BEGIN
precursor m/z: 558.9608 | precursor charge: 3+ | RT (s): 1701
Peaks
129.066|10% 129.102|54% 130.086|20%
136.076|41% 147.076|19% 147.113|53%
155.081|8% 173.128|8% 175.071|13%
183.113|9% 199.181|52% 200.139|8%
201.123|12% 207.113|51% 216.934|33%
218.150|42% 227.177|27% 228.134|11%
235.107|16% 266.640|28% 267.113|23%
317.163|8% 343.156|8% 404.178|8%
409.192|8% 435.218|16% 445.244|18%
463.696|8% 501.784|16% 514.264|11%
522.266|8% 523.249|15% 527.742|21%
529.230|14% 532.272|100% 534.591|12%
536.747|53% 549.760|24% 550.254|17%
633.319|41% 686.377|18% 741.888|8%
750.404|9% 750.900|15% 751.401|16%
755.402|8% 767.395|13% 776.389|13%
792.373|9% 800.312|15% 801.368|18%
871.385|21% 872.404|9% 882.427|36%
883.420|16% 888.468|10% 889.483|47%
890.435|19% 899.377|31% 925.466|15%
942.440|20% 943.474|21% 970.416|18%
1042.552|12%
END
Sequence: SSQ[+0.9840]VRPVSTVTPGSSGK, confident, 98%
Modifications: deamidation on Q3; Molecular formula: C69H119N21O27; Calculated monoisotopic mass: 1673.8584 Da; Error: +1.3 ppm; Bond coverage: 8 of 16; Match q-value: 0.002; Protein: Treacle protein (Tcof1, O08784); Observed mass: 1673.861 Da
Ions assigned: y1-H2O = 129.102; y1-NH3 = 130.086; a2 = 147.076; y1 = 147.113; b2 = 175.071; y6++ = 266.640; y7++ = 317.163; y5 = 435.218; y6-H2O = 514.264; y6 = 532.272; y7 = 633.319; y14++ = 686.377; y15-H2O++ = 741.888; y15++ = 750.900; y15++ iso1 = 751.401; b7 = 755.402; b9-H2O = 925.466; b9 = 943.474; b10 = 1042.552

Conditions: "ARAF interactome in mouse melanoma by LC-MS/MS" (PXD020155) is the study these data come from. Species sampled: Mus musculus. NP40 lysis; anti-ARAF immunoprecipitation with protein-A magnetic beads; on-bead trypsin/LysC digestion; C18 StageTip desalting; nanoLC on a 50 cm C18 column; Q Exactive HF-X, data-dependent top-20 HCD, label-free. Conditions of this sample: strain: NRAS-mutated mouse melanoma cells; material: cultured melanoma cells; medium: HAM F-12 with 10% fetal bovine serum; extract: anti-ARAF immunoprecipitation, on-bead tryptic digest. enzyme=trypsin. MS2 spectra: HCD, acquired on Q Exactive HF-X.